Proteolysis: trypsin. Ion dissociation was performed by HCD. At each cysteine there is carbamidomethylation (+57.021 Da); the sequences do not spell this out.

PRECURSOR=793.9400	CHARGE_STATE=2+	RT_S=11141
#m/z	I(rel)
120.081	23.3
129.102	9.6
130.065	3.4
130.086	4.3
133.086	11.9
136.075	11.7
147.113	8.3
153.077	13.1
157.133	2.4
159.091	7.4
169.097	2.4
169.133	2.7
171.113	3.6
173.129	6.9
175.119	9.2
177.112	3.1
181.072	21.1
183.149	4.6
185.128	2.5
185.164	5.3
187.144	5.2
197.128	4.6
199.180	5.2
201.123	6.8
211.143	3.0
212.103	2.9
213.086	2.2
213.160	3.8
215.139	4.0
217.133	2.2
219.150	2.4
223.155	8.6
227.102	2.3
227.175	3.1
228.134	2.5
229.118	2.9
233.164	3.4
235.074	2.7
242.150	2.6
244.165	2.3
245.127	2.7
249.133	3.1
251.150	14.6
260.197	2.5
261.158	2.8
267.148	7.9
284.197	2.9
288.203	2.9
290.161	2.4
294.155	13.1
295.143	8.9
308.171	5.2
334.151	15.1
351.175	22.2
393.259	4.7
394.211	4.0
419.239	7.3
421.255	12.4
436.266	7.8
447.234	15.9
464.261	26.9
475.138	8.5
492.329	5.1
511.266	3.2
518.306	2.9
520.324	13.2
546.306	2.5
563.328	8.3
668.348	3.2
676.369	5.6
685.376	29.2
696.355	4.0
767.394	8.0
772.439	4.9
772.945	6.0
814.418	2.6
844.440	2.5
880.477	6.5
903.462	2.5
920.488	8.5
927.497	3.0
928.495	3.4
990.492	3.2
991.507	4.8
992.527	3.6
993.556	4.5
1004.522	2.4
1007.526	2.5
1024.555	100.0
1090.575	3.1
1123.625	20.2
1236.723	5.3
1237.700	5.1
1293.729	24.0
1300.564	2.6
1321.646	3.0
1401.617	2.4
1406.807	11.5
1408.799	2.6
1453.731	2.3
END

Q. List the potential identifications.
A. [Carbamyl]-HLGLVPLEPGGWLR
Confidence: 99%

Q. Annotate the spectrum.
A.
153.077	a1
159.091	imm W
169.133	internal VP-28
171.113	internal LG
175.119	y1
181.072	b1
183.149	internal PL-28
185.164	internal LV-28
197.128	internal VP
211.143	internal PL
212.103	internal PGG
213.160	internal LV
227.102	internal EP
284.197	internal LGL
288.203	y2
294.155	b2
351.175	b3
436.266	a4
464.261	b4
511.266	internal PGGWL
563.328	b5
668.348	y6-17
685.376	y6
814.418	y7
927.497	y8
928.495	y8 iso1
1007.526	y9-17
1024.555	y9
1123.625	y10
1293.729	y12
1406.807	y13

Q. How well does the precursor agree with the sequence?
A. That is an error of -4.7 ppm, since the calculated m/z is 793.9437.

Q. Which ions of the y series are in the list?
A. y1, y2, y6, y7, y8, y9, y10, y12 and y13.